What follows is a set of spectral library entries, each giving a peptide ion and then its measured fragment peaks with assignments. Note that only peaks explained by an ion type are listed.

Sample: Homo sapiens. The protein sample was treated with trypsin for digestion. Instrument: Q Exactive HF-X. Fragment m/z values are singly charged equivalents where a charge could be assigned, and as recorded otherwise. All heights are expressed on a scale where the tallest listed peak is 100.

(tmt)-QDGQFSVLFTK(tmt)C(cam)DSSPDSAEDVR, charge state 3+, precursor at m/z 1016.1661
274.188;100 (y2),
230.171;32 (cleaved tag),
473.257;23 (b2),
676.328;22 (y6),
175.119;21 (y1),
1062.473;14 (y10),
358.230;10 (b1),
658.339;10 (b4),
892.439;8 (b6),
991.507;7 (b7),
805.407;7 (b5),
1104.592;7 (b8),
874.428;6 (b6-H2O),
888.408;6 (y8),
330.235;5 (a1),
257.162;5 (y2-NH3),
120.081;5 (imm F),
389.215;5 (y3),
2756.296;4 (b21-NH3),
158.093;3 (y1-NH3),
1337.530;3 (y12),
630.343;3 (a4),
973.498;3 (b7-H2O),
1251.662;3 (b9),
530.279;3 (b3),
975.438;2 (y9),
777.412;2 (a5),
1177.495;2 (y11),
615.228;2 (int. PDSAED),
2142.079;2 (b15-NH3),
1695.793;2 (y13 iso1),
112.087;1 (imm R-NH3),
372.189;1 (y3-NH3),
864.444;1 (a6),
187.108;1 (int. SV),
213.088;1 (int. PD),
1694.782;1 (y13),
589.294;1 (y5)
P(correct): 0.99

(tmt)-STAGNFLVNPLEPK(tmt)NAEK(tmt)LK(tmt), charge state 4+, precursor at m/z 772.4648
230.171;100 (cleaved tag),
807.421;90 (b6),
1615.055;87 (y8),
120.081;84 (imm F),
660.353;82 (b5),
1954.238;75 (y11),
376.276;64 (y1),
920.506;38 (b7),
2068.278;25 (y12),
1744.099;20 (y9),
779.426;18 (a6),
1019.575;16 (b8),
546.310;12 (b4),
1726.085;12 (y9-H2O),
1133.617;11 (b9),
489.288;10 (b3),
2051.251;9 (y12-NH3),
2167.348;9 (y13),
1936.222;8 (y11-H2O),
1857.182;8 (y10),
846.620;7 (y3),
340.187;7 (int. PLE),
418.251;6 (b2),
317.203;6 (b1),
102.055;6 (imm E),
489.360;5 (y2),
632.359;5 (a5)
P(correct): 0.99

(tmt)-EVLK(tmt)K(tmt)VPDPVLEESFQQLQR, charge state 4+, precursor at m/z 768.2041
1597.034;100 (b8),
230.171;18 (cleaved tag),
1473.773;15 (y12),
120.081;9 (imm F),
175.119;7 (y1),
1793.156;7 (b10),
1384.954;7 (b6),
1356.958;4 (a6),
1765.162;4 (a10),
906.481;4 (y7),
1164.568;4 (y9),
1277.651;4 (y10),
1285.887;3 (b5),
1035.523;3 (y8),
359.214;3 (b1),
2035.286;3 (b12),
1694.083;2 (b9),
101.071;2 (imm Q),
331.219;2 (a1),
102.055;2 (imm E),
1906.239;2 (b11),
819.450;2 (y6),
197.129;2 (int. VP),
169.134;2 (int. VP-CO),
672.381;2 (y5),
544.322;2 (y4),
243.135;1 (int. LE),
158.093;1 (y1-NH3),
2233.352;1 (b14-H2O),
215.140;1 (int. LE-CO),
213.088;1 (int. PD)
P(correct): 0.99

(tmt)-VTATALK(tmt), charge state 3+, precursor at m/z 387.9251
376.277;100 (y1),
430.287;39 (b2),
489.361;38 (y2),
230.171;36 (cleaved tag),
501.325;34 (b3),
584.362;33 (b4-H2O),
602.372;24 (b4),
329.239;23 (b1),
560.399;12 (y3),
473.329;12 (a3),
301.244;10 (a1),
673.410;7 (b5),
412.277;7 (b2-H2O),
574.377;5 (a4),
655.399;5 (b5-H2O),
483.314;5 (b3-H2O),
145.097;4 (int. TA-CO),
359.246;4 (y1-NH3),
645.414;3 (a5),
543.371;3 (y3-NH3),
155.082;2 (int. TA-H2O),
173.093;2 (int. TA),
402.292;1 (a2),
245.184;1 (y2²⁺),
471.350;1 (y2-H2O)
P(correct): 0.95

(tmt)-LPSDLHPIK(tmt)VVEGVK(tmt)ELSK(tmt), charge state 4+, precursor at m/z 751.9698
230.171;100 (cleaved tag),
3004.874;98 (parent),
2113.365;89 (y13),
110.072;52 (imm H),
343.255;41 (b1),
642.368;34 (b4),
2662.620;29 (y18),
315.260;26 (a1),
755.452;17 (b5),
376.277;16 (y1),
892.511;15 (b6),
2363.506;13 (y15),
1218.786;12 (y7),
1903.226;9 (y11),
1545.967;9 (y10),
1446.897;8 (y9),
463.309;8 (y2),
550.264;7 (int. PSDLH),
2250.426;7 (y14),
1062.696;7 (y5),
864.518;7 (a6),
1459.909;6 (b9),
576.393;6 (y3),
300.120;5 (int. PSD),
2016.313;4 (y12),
413.204;3 (int. PSDL),
102.055;3 (imm E),
1558.977;3 (b10),
568.404;3 (int. PIK(tmt)),
1787.095;2 (b12),
385.208;2 (int. VVEG)
P(correct): 0.99